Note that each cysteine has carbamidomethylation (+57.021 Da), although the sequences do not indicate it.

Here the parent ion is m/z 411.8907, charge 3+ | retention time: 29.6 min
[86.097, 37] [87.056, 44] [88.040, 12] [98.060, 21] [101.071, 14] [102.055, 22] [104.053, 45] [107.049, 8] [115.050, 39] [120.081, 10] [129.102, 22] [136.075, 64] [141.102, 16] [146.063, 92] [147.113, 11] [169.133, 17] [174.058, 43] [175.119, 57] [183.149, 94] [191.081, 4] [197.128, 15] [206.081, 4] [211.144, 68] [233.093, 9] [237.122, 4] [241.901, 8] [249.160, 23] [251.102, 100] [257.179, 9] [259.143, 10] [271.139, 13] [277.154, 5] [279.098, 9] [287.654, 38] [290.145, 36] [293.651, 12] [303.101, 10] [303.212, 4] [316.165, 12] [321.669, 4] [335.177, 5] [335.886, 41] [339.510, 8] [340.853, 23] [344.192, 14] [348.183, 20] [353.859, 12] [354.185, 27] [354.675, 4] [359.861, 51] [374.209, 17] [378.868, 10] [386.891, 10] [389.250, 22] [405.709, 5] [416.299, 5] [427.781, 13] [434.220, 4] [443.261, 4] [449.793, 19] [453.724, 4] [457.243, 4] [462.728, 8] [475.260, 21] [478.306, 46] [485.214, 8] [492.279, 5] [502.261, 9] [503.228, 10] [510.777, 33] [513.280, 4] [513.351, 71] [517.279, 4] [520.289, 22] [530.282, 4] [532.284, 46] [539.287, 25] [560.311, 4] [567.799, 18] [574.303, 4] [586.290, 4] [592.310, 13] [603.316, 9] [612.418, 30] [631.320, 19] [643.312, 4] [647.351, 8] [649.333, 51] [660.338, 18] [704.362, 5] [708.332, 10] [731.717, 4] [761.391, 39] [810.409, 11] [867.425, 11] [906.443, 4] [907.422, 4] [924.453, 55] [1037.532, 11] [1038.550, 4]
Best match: VPLYTQK(gg)DR (0.99)
Chemical formula: C54H88N16O17; Intensity explained: 25%; Cleavages seen: 8 of 8; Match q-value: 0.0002; Protein match: Tudor-interacting repair regulator protein (Nudt16l1, Q8VHN8); Residues: 145-153; Precursor neutral mass: 1232.650 Da; Stretches of unproven order: none
Assigned peaks:
mz,ion
175.12,y1
290.15,y2
532.28,y3
660.34,y4
761.39,y5
924.45,y6
462.73,y6++
1037.53,y7
567.80,y8++
378.87,y8+++
197.13,b2
530.28,b8++
643.31,y4-NH3
321.67,y4-H2O++
906.44,y6-H2O
907.42,y6-NH3
453.72,y6-H2O++
169.13,a2
374.21,internal PLY
603.32,internal PLYTQ
86.10,immonium L/I
88.04,immonium D
101.07,immonium Q
136.08,immonium Y

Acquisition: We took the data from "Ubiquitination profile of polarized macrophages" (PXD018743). This one is from Mus musculus. Sample conditions: material: macrophages; treatment: interleukin-4; extract: K-ε-GG ubiquitin remnant peptide enrichment. The proteins underwent trypsin digestion. The spectra come from Q Exactive, and fragmentation was by HCD.